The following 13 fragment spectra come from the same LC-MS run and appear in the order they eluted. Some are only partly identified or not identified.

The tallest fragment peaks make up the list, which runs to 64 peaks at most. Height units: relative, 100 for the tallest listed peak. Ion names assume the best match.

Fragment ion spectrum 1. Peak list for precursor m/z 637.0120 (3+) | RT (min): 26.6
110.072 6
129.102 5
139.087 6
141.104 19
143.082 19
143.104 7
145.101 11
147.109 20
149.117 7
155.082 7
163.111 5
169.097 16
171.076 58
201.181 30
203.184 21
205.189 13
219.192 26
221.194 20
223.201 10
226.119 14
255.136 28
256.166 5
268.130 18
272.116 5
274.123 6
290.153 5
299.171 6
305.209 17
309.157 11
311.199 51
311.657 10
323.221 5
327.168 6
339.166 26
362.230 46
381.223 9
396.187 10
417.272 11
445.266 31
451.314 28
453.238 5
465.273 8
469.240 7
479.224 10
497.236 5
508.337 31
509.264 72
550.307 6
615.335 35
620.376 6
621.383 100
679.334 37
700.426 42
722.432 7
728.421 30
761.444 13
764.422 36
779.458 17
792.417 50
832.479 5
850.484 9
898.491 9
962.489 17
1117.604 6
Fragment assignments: 451.314 y1 +K[iTRAQ8plex] | 508.337 y2 +G | 621.383 y3 +P[Oxidation] | 311.199 y3^2+ | 722.432 y4 +T | 779.458 y5 +G | 850.484 y6 +A | 1117.604 y9 +P[Oxidation]GP | 362.230 b1 +[iTRAQ8plex]-G | 509.264 b2 +M[Oxidation] | 679.334 b4 +P[Oxidation]G | 792.417 b5 +L | 962.489 b7 +P[Oxidation]G | 761.444 y5-H2O | 381.223 y5-H2O^2+ | 832.479 y6-H2O | 465.273 y7-H2O^2+ | 550.307 y9-H2O^2+ | 445.266 b2-CH4SO | 615.335 b4-CH4SO | 728.421 b5-CH4SO | 898.491 b7-CH4SO | 764.422 a5 | 143.082 internal-P[Oxidation]G-CO | 155.082 internal-GP | 169.097 internal-PA | 171.076 internal-P[Oxidation]G | 226.119 internal-GPA | 339.166 internal-P[Oxidation]GPA | 396.187 internal-P[Oxidation]GPAG | 305.209 whole tag
Assignment: [iTRAQ8plex]-GM[Oxidation]P[Oxidation]GLP[Oxidation]GPAGTP[Oxidation]GK[iTRAQ8plex]
Probability correct: 0.75
Next best: something unlisted (0.25)
Measured neutral mass: 1908.014 Da

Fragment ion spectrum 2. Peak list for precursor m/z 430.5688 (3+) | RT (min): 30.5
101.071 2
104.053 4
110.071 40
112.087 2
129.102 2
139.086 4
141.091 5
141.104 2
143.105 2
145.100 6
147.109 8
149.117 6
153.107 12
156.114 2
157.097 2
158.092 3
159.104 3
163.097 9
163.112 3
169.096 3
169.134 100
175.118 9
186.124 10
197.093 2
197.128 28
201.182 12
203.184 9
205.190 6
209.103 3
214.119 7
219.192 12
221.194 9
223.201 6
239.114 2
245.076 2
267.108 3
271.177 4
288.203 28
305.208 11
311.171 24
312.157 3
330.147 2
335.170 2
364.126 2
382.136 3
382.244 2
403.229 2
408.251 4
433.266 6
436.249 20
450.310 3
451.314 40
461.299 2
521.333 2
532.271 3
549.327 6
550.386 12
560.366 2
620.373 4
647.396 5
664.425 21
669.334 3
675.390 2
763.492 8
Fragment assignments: 175.118 y1 +R | 288.203 y2 +L | 403.229 y3 +D | 532.271 y4 +E | 669.334 y5 +H | 335.170 y5^2+ | 436.249 b1 +[iTRAQ8plex]-M | 549.327 b2 +L | 620.373 b3 +A | 158.092 y1-NH3 | 271.177 y2-NH3 | 408.251 a1 | 521.333 a2 | 364.126 internal-HED-H2O | 382.136 internal-HED | 104.053 immonium M | 110.071 immonium H | 112.087 immonium R-NH3
Assignment: [iTRAQ8plex]-MLAHEDLR with an M+1 precursor
Probability correct: 0.99
Mods: an iTRAQ 8-plex tag on the N-terminus | Elemental formula: C48[13C]7H93N16[15N]O16S | Calculated monoisotopic mass: 1287.6912 Da | Bond coverage: 7 of 7 | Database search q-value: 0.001 | Measured neutral mass: 1288.685 Da (M+1 peak)

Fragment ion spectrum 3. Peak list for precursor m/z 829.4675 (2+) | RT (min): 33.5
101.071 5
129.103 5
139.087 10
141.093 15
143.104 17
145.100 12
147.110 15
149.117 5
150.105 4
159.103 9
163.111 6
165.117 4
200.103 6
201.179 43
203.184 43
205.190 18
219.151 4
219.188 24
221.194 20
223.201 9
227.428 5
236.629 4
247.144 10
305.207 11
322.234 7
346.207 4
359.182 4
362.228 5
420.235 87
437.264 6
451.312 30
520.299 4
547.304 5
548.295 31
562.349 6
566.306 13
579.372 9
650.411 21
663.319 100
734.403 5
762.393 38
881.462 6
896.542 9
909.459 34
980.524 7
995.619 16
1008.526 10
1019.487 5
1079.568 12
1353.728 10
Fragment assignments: 451.312 y1 +K[iTRAQ8plex] | 579.372 y2 +Q | 650.411 y3 +A | 896.542 y5 +FV | 995.619 y6 +V | 420.235 b1 +[iTRAQ8plex]-D | 548.295 b2 +Q | 663.319 b3 +N[Deamidated] | 762.393 b4 +V | 909.459 b5 +F | 1008.526 b6 +V | 1079.568 b7 +A | 562.349 y2-NH3 | 547.304 y7-NH3^2+ | 520.299 a2 | 881.462 a5 | 980.524 a6 | 200.103 internal-AQ | 247.144 internal-VF | 101.071 immonium Q
Assignment: [iTRAQ8plex]-DQN[Deamidated]VFVAQK[iTRAQ8plex]
Probability correct: 0.99
Mods: an iTRAQ 8-plex tag on the N-terminus, deamidation on N3 and an iTRAQ 8-plex tag on K9 | Elemental formula: C60[13C]14H120N18[15N]2O22 | Calculated monoisotopic mass: 1656.9296 Da | Precursor mass error: -5.5 ppm | Bond coverage: 8 of 8 | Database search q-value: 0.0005 | Measured neutral mass: 1656.920 Da

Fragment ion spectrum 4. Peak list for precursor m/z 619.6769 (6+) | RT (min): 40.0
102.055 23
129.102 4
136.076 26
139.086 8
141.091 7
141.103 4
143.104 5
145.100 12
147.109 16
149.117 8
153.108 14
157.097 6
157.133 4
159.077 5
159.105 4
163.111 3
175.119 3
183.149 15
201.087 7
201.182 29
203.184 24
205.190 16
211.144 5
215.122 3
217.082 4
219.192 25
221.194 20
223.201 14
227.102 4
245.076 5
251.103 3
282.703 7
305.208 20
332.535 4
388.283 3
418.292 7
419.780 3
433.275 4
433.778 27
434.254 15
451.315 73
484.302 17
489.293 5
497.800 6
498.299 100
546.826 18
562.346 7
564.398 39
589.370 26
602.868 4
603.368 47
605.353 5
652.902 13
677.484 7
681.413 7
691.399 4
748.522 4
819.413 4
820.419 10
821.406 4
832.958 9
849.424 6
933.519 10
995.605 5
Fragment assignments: 451.315 y1 +K[iTRAQ8plex] | 564.398 y2 +L | 282.703 y2^2+ | 677.484 y3 +L | 748.522 y4 +A | 434.254 b1 +[iTRAQ8plex]-E | 433.778 b2^2+ +K[iTRAQ8plex] | 498.299 b3^2+ +E | 546.826 b4^2+ +P | 603.368 b5^2+ +I | 652.902 b6^2+ +V | 681.413 b7^2+ +G | 832.958 b10^2+ +STD | 933.519 y12-H2O^2+ | 489.293 b3-H2O^2+ | 129.102 internal-VG-CO | 157.097 internal-VG | 159.077 internal-SA | 183.149 internal-PI-CO | 201.087 internal-AE | 211.144 internal-PI | 217.082 internal-TD | 227.102 internal-EP | 245.076 internal-DE | 562.346 internal-K[iTRAQ8plex]E | 605.353 internal-GK[iTRAQ8plex]D | 102.055 immonium E | 136.076 immonium Y | 305.208 whole tag
Assignment: [iTRAQ8plex]-EK[iTRAQ8plex]EPIVGSTDYGK[iTRAQ8plex]DEDSAEALLK[iTRAQ8plex] with an M+2 precursor
Probability correct: 0.99
Mods: an iTRAQ 8-plex tag on the N-terminus, an iTRAQ 8-plex tag on K2, an iTRAQ 8-plex tag on K13 and an iTRAQ 8-plex tag on K23 | Elemental formula: C135[13C]28H268N38[15N]4O54 | Calculated monoisotopic mass: 3710.0337 Da | Bond coverage: 12 of 22 | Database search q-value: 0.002 | Measured neutral mass: 3712.018 Da (M+2 peak)

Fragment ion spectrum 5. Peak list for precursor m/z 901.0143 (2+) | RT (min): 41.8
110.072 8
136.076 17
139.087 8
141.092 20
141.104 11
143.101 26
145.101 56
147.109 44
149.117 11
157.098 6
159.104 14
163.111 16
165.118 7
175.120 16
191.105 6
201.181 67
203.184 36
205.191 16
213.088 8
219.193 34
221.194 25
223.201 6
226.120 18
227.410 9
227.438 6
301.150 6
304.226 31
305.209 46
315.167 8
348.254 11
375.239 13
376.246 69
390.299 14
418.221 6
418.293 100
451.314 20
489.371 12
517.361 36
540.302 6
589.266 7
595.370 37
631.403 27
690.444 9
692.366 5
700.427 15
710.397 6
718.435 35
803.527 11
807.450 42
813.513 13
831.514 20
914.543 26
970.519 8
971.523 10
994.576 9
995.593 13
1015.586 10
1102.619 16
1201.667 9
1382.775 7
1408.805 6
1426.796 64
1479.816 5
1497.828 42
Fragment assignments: 451.314 y1 +K[iTRAQ8plex] | 595.370 y3 +GS | 710.397 y4 +D | 807.450 y5 +P | 970.519 y6 +Y | 692.366 y10^2+ | 418.293 b1 +[iTRAQ8plex]-L | 517.361 b2 +V | 631.403 b3 +N | 718.435 b4 +S | 831.514 b5 +L | 994.576 b6 +Y | 700.427 b4-H2O | 813.513 b5-H2O | 390.299 a1 | 489.371 a2 | 690.444 a4 | 803.527 a5 | 301.150 internal-VNS | 315.167 internal-NSL | 136.076 immonium Y | 305.209 whole tag | 971.523 y6 M+1
Assignment: [iTRAQ8plex]-LVNSLYPDGSK[iTRAQ8plex]
Probability correct: 0.99
Mods: an iTRAQ 8-plex tag on the N-terminus and an iTRAQ 8-plex tag on K11 | Elemental formula: C67[13C]14H133N19[15N]2O24 | Calculated monoisotopic mass: 1800.0243 Da | Precursor mass error: -5.7 ppm | Bond coverage: 9 of 10 | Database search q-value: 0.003 | Measured neutral mass: 1800.014 Da

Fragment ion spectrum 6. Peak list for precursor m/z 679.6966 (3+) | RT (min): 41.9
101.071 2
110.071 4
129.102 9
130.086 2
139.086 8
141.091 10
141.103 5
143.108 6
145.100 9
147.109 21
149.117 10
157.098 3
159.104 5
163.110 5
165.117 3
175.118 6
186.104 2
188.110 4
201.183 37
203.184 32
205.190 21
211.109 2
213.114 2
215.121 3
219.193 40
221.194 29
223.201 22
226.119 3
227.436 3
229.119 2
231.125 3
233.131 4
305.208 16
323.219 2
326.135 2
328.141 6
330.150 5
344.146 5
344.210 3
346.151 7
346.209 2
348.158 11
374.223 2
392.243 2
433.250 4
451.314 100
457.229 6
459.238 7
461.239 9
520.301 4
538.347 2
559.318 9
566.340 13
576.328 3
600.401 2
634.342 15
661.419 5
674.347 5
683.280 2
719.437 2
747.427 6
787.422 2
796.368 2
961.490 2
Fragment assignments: 175.118 y1 +R | 559.318 y5 | 674.347 y6 +N[Deamidated] | 787.422 y7 +L | 961.490 y9 +SS | 392.243 b1 +[iTRAQ8plex]-S | 520.301 b2 +Q | 634.342 b3 +N | 747.427 b4 +I | 719.437 a4 | 101.071 immonium Q
Assignment: [iTRAQ8plex]-SQNIITDSSLN[Deamidated]AEAIR
Probability correct: 0.90
Mods: an iTRAQ 8-plex tag on the N-terminus and deamidation on N11 | Elemental formula: C78[13C]7H145N24[15N]O32 | Calculated monoisotopic mass: 2036.0693 Da | Precursor mass error: -0.6 ppm | Bond coverage: 9 of 15 | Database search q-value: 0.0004 | From protein: Spectrin beta chain (SPTBN1, A0A8C2XT25) | Measured neutral mass: 2036.068 Da

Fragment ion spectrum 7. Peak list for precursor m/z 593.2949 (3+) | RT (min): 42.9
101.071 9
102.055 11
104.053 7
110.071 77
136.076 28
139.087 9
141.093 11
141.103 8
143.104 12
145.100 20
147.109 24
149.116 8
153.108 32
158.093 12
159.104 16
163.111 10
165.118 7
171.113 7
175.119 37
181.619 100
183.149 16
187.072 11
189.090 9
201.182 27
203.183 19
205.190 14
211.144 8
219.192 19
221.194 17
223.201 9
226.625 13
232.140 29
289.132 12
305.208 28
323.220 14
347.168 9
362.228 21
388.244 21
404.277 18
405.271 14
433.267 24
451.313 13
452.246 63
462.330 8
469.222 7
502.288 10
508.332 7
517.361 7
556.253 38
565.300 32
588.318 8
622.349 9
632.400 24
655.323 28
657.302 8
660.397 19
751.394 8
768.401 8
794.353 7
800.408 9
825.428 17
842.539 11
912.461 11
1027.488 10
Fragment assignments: 175.119 y1 +R | 469.222 y3 +YM | 556.253 y4 +S | 655.323 y5 +V | 768.401 y6 +L | 825.428 y7 +G | 912.461 y8 +S | 1027.488 y9 +N[Deamidated] | 452.246 b1 +[iTRAQ8plex]-M[Oxidation] | 622.349 b3 +IG | 751.394 b4 +E | 158.093 y1-NH3 | 289.132 y2-NH3 | 102.055 immonium E | 104.053 immonium M | 136.076 immonium Y
Assignment: [iTRAQ8plex]-M[Oxidation]IGEN[Deamidated]SGLVSYMR
Probability correct: 0.90
Mods: an iTRAQ 8-plex tag on the N-terminus, oxidation on M1 and deamidation on N5 | Elemental formula: C68[13C]7H124N19[15N]O25S2 | Calculated monoisotopic mass: 1776.8693 Da | Precursor mass error: -3.6 ppm | Bond coverage: 10 of 12 | From protein: EPM2A interacting protein 1 (EPM2AIP1, A0A452DST6) | Measured neutral mass: 1776.863 Da

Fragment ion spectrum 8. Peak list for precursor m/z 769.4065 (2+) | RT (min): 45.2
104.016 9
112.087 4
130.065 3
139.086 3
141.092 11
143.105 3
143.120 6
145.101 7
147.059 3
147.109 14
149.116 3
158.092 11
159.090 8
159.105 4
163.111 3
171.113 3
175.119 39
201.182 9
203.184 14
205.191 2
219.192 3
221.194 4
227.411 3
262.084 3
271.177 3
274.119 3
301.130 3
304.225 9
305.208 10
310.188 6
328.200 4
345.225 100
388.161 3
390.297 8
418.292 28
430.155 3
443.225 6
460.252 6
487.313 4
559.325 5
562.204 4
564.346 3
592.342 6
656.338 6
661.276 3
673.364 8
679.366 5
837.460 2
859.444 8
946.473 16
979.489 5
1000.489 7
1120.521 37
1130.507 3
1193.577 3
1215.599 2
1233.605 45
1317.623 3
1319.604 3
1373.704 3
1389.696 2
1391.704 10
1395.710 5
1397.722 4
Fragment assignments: 175.119 y1 +R | 345.225 y3 +GL | 460.252 y4 +D | 559.325 y5 +V | 673.364 y6 +N | 859.444 y7 +W | 946.473 y8 +S | 1120.521 y9 +C[Propionamide] | 418.292 b1 +[iTRAQ8plex]-I | 592.342 b2 +C[Propionamide] | 979.489 b5 +SWN | 158.092 y1-NH3 | 271.177 y2-NH3 | 328.200 y3-NH3 | 443.225 y4-NH3 | 656.338 y6-NH3 | 390.297 a1 | 564.346 a2 | 171.113 internal-GL | 262.084 internal-C[Propionamide]S | 274.119 internal-SW | 301.130 internal-WN | 388.161 internal-SWN | 112.087 immonium R-NH3 | 159.090 immonium W
Assignment: [iTRAQ8plex]-IC[Propionamide]SWNVDGLR
Probability correct: 0.90
Mods: an iTRAQ 8-plex tag on the N-terminus and propionamide on C2 | Elemental formula: C60[13C]7H108N19[15N]O19S | Calculated monoisotopic mass: 1536.8026 Da | Precursor mass error: -2.7 ppm | Bond coverage: 8 of 9 | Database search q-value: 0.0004 | Measured neutral mass: 1536.798 Da

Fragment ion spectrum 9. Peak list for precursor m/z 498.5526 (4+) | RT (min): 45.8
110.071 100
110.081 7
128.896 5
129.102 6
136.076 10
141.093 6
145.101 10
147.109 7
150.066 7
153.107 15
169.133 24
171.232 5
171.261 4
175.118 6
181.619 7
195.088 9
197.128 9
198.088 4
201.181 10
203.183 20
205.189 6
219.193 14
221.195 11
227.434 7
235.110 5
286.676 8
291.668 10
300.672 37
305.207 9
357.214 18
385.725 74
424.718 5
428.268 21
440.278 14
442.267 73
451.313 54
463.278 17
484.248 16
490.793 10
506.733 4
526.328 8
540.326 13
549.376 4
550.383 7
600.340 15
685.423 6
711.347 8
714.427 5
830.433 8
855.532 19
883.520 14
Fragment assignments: 451.313 y1 +K[iTRAQ8plex] | 550.383 y2 +V | 600.340 b2 +[iTRAQ8plex]-TH[Carbamidomethyl] | 300.672 b2^2+ | 357.214 b3^2+ +L | 385.725 b4^2+ +G | 883.520 b5 +L | 442.267 b5^2+ | 490.793 b6^2+ +P | 540.326 b7^2+ +V | 291.668 b2-H2O^2+ | 685.423 a3 | 855.532 a5 | 169.133 internal-PV-CO | 197.128 internal-PV | 110.071 immonium H
Assignment: [iTRAQ8plex]-TH[Carbamidomethyl]LGLPVFNTVK[iTRAQ8plex]
Probability correct: 0.35
Next best: something unlisted (0.65)
Measured neutral mass: 1990.181 Da

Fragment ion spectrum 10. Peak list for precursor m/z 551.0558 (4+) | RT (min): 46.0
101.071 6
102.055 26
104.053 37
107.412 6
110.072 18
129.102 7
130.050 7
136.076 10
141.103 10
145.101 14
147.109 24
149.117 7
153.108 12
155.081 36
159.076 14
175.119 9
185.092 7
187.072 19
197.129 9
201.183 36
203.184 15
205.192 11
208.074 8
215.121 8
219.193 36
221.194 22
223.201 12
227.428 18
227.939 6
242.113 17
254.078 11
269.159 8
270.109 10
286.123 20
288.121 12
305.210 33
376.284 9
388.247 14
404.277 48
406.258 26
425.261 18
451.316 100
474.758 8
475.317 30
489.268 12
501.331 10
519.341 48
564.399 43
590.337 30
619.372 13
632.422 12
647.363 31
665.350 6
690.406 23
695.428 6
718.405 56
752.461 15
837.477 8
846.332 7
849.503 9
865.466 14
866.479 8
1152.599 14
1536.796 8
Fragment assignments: 451.316 y1 +K[iTRAQ8plex] | 564.399 y2 +I | 695.428 y3 +M | 752.461 y4 +G | 849.503 y5 +P | 425.261 y5^2+ | 404.277 b1 +[iTRAQ8plex]-V | 475.317 b2 +A | 590.337 b3 +N[Deamidated] | 647.363 b4 +G | 718.405 b5 +A | 865.466 b6 +F | 1152.599 b9 +TGE | 376.284 a1 | 619.372 a4 | 690.406 a5 | 837.477 a6 | 242.113 internal-SPG | 286.123 internal-PGM | 102.055 immonium E | 104.053 immonium M | 305.210 whole tag
Assignment: [iTRAQ8plex]-VAN[Deamidated]GAFTGEISPGMIK[iTRAQ8plex]
Probability correct: 0.99
Mods: an iTRAQ 8-plex tag on the N-terminus, deamidation on N3 and an iTRAQ 8-plex tag on K16 | Elemental formula: C84[13C]14H161N23[15N]2O29S | Calculated monoisotopic mass: 2200.2023 Da | Precursor mass error: -3.7 ppm | Bond coverage: 12 of 15 | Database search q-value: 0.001 | From protein: Triosephosphate isomerase (TPI1, A0A452ET55) | Measured neutral mass: 2200.194 Da

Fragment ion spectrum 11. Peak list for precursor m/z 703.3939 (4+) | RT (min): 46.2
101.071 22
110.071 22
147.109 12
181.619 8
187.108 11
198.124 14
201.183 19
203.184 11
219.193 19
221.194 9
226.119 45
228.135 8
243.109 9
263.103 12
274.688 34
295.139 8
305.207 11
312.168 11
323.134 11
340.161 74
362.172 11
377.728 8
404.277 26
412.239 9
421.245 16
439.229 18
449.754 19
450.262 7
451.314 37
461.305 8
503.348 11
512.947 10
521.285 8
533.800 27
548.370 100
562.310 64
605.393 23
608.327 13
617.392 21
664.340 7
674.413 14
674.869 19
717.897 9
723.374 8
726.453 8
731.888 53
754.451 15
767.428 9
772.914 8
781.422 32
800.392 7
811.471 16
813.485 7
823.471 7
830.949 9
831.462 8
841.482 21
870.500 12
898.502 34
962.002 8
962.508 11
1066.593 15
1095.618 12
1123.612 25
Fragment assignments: no assignments
Assignment: unassigned
Measured neutral mass: 2809.546 Da

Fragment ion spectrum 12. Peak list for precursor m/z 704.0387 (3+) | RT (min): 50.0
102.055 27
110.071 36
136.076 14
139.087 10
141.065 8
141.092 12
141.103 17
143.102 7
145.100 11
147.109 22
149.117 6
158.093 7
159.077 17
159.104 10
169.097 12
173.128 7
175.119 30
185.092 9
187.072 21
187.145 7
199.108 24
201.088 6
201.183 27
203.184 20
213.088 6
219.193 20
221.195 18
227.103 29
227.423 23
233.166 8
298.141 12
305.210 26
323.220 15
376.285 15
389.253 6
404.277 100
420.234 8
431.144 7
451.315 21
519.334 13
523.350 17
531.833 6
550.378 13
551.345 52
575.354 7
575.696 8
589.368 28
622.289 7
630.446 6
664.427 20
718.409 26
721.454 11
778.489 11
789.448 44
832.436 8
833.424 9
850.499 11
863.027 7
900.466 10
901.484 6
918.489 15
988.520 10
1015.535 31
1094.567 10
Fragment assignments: 175.119 y1 +R | 389.253 y3 +TL | 589.368 y5 +SL | 718.409 y6 +E | 789.448 y7 +A | 918.489 y8 +E | 1015.535 y9 +P | 404.277 b1 +[iTRAQ8plex]-V | 551.345 b2 +F | 664.427 b3 +I | 721.454 b4 +G | 850.499 b5 +E | 1094.567 b7 +ED | 158.093 y1-NH3 | 376.285 a1 | 523.350 a2 | 159.077 internal-GE-CO | 185.092 internal-DP-CO | 187.072 internal-GE | 199.108 internal-PE-CO | 201.088 internal-EA | 213.088 internal-DP | 227.103 internal-PE | 298.141 internal-PEA | 431.144 internal-GEED | 102.055 immonium E
Assignment: [iTRAQ8plex]-VFIGEEDPEAESLTLR with an M+1 precursor
Probability correct: 0.99
Mods: an iTRAQ 8-plex tag on the N-terminus | Elemental formula: C86[13C]7H149N22[15N]O32 | Calculated monoisotopic mass: 2108.0944 Da | Bond coverage: 12 of 15 | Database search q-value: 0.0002 | Measured neutral mass: 2109.094 Da (M+1 peak)

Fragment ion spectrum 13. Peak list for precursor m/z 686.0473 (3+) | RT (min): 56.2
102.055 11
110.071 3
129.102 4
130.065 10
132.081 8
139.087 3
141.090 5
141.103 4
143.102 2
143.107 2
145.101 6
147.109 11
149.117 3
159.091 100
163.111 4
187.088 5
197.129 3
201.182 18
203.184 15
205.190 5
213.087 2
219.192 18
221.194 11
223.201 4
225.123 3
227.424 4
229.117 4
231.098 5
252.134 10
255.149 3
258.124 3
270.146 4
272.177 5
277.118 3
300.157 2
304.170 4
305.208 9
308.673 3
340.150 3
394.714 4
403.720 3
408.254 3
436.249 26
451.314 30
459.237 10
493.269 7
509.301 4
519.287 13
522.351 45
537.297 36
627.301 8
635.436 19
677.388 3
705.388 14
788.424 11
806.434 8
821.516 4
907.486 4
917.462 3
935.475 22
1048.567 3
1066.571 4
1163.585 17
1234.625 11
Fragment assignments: 451.314 y1 +K[iTRAQ8plex] | 522.351 y2 +A | 635.436 y3 +L | 821.516 y4 +W | 436.249 b1 +[iTRAQ8plex]-M | 537.297 b2 +T | 705.388 b4 +PA | 806.434 b5 +T | 935.475 b6 +E | 1048.567 b7 +L | 1163.585 b8 +D | 1234.625 b9 +A | 519.287 b2-H2O | 788.424 b5-H2O | 917.462 b6-H2O | 408.254 a1 | 509.301 a2 | 677.388 a4 | 907.486 a6 | 213.087 internal-TE-H2O | 229.117 internal-LD | 231.098 internal-TE | 252.134 internal-TPA-H2O | 258.124 internal-AW | 270.146 internal-TPA | 102.055 immonium E | 159.091 immonium W
Assignment: [iTRAQ8plex]-MTPATELDAWLAK[iTRAQ8plex] with an M+1 precursor
Probability correct: 0.99
Mods: an iTRAQ 8-plex tag on the N-terminus and an iTRAQ 8-plex tag on K13 | Elemental formula: C79[13C]14H151N21[15N]2O26S | Calculated monoisotopic mass: 2054.1332 Da | Bond coverage: 11 of 12 | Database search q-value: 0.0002 | From protein: Chromosome 11 open reading frame 68 (C11orf68, A0A452DSU0) | Measured neutral mass: 2055.120 Da (M+1 peak)

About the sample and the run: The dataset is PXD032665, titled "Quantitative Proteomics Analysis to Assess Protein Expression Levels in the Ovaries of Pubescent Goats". The sample material stems from Capra hircus. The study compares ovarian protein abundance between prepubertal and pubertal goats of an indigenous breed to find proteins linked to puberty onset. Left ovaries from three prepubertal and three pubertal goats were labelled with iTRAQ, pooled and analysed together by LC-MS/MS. Sample conditions: strain: Anhui white goat; material: ovary; itraq mix: prepubertal and pubertal ovaries. The enzyme used for digestion was trypsin. Data were collected on Q Exactive HF.